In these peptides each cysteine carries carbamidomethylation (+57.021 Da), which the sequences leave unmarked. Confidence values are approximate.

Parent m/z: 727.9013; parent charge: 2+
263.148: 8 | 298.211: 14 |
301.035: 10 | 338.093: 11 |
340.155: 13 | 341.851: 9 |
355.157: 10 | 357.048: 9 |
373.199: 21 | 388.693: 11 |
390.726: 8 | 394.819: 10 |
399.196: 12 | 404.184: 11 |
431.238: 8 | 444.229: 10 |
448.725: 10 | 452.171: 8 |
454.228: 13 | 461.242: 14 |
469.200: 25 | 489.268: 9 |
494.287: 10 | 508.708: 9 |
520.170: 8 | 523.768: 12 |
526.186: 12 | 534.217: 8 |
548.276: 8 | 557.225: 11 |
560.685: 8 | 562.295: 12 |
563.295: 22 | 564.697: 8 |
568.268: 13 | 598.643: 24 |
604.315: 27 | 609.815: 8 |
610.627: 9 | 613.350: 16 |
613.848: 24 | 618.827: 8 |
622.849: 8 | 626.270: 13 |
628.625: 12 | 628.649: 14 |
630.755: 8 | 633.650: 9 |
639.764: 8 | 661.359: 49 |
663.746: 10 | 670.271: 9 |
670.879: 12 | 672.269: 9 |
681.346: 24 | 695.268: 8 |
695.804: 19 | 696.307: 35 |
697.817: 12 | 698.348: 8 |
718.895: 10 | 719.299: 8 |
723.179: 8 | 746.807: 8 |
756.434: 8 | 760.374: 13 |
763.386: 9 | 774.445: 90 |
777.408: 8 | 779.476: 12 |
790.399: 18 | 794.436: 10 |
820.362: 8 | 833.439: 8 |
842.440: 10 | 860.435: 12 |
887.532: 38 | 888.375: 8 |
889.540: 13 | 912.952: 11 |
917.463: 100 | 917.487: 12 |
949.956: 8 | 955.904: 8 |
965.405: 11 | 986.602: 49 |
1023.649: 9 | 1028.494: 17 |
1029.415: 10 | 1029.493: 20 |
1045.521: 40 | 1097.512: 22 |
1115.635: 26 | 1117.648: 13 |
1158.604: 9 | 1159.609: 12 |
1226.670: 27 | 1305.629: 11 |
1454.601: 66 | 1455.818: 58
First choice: NPQEVLIVTWQK, probability 99%
Chemical formula: C67H107N17O19; Theoretical neutral mass: 1453.7929 Da; Protein: CD200 molecule (CD200, F6RWN3); Location: 53-64; Protein's organism: Bos taurus; Precursor neutral mass: 1453.788 Da
Annotation:
461.242	y(3)
562.295	y(4)
661.359	y(5)
774.445	y(6)
887.532	y(7)
986.602	y(8)
1115.635	y(9)
670.879	y(11)²⁺
340.155	b(3)
469.200	b(4)
568.268	b(5)
681.346	b(6)
794.436	b(7)
444.229	y(3)-NH3
756.434	y(6)-H2O
1226.670	y(10)-NH3
613.350	y(10)-H2O²⁺
613.848	y(10)-NH3²⁺
452.171	b(4)-NH3
777.408	b(7)-NH3
718.895	p-H2O²⁺
355.157	PQE internal
454.228	PQEV internal

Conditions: Taxon: Bos taurus. Sample details: material: pool of 4 embryos; time: 4-6 cell stage. The digest was prepared with trypsin. Recorded on timsTOF.